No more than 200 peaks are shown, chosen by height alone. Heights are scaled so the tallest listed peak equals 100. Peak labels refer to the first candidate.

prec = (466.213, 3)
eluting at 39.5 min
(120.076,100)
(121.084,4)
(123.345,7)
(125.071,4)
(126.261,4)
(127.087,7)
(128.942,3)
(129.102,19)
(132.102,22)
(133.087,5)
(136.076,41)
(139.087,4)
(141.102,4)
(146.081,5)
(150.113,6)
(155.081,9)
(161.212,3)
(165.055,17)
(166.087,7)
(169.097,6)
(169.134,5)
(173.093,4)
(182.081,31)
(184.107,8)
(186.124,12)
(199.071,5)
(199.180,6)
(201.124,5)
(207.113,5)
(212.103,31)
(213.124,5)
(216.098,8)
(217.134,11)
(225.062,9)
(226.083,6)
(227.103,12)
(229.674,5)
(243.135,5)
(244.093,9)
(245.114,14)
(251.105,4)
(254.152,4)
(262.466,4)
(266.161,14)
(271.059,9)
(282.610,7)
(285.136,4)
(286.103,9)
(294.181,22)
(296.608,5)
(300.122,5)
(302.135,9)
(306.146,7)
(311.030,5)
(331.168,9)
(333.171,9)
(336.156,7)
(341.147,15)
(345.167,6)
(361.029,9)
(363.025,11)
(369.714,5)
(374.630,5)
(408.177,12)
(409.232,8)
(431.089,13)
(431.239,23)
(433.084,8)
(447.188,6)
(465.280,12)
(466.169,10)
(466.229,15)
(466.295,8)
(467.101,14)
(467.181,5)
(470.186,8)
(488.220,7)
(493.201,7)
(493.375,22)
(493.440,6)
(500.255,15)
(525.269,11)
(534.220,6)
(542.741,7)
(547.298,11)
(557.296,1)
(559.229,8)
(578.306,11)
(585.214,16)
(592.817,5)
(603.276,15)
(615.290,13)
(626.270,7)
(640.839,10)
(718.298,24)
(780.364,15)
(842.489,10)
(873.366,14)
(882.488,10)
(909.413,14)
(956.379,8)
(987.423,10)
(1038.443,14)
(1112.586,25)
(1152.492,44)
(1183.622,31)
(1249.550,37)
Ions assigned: y9 (1152.492), y10 (1249.550), y3 (431.239), y2 (294.181), y6 (780.364), y7 (909.413), y8 (1038.443), y4 (578.306), a2 (217.134), y5^2 (333.171), b4 (488.220), y1 (166.087)
Interpretation: FPNEEDSFHKF (confidence 99%)
Modified residues: none | Elemental formula: C65H85N15O20 | Calculated monoisotopic mass: 1395.6095 Da | Protein match: Translation initiation factor eIF2B subunit beta (EIF2B2, P49770) | Residues: 278-288 | Taxon: Homo sapiens | Precursor neutral mass: 1395.617 Da

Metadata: organism=Homo sapiens. Sample details: strain: C1R.B*35:01; material: B-lymphoblastoid cells; genotype: transfected with HLA-B*35:01; treatment: uninfected; extract: HLA class I peptides immunopurified with W6/32 antibody; fraction: pool 9. Protease digestion: not performed. Instrument for these spectra: Q Exactive.